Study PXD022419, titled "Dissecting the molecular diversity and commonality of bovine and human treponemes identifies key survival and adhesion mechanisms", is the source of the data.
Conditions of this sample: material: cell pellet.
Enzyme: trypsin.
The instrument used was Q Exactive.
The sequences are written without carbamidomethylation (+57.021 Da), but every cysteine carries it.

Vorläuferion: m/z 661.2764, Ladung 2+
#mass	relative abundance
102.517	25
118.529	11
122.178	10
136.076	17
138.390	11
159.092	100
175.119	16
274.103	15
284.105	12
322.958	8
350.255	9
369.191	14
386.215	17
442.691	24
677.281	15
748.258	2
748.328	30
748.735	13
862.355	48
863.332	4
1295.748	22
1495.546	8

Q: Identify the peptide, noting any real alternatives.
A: TGDWNACMPNR
Posterior probability: 0.99

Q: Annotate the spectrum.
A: immonium W = 159.092, y1 = 175.119, b3 = 274.103, y3-NH3 = 369.191, y3 = 386.215, y5 = 677.281, y6 = 748.328, y7 = 862.355

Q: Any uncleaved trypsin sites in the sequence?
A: None were missed.